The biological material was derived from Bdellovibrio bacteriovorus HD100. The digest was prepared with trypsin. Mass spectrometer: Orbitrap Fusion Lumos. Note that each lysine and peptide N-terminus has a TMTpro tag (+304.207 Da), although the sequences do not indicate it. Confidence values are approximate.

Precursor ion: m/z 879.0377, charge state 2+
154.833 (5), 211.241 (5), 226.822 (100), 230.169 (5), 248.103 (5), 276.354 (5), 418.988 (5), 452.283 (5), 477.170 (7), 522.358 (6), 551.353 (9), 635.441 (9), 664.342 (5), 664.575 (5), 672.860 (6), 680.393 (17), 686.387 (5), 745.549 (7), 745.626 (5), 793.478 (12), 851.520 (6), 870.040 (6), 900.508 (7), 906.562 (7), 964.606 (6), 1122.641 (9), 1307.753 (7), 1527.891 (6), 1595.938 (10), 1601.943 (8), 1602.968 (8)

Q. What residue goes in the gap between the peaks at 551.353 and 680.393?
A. For a gap of 129.040, the match is glutamate (E), with residue mass 129.043.

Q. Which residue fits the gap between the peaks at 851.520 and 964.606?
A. The residue mass of leucine or isoleucine (L/I) is 113.084, which matches the gap of 113.086.

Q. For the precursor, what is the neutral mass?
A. 1756.061 Da, from (m/z − 1.00728) × 2.

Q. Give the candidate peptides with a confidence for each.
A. {"FVELLTDLAK": "99%"}

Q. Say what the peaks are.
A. y2 522.358 | y3 635.441 | y5 851.520 | y6 964.606 | b1 452.283 | b2 551.353 | b3 680.393 | b4 793.478 | b5 906.562 | b7 1122.641 | precursor-H2O++ 870.040

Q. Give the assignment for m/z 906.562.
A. The peak at m/z 906.562 comes from b5, that is, the first 5 residues (FVELL), charge 1+.

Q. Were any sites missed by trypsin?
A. No missed cleavages.

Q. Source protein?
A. Uncharacterized protein (Bd2492, Q6MKB3), residues 285 to 294.

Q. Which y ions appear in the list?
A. y2, y3, y5 and y6.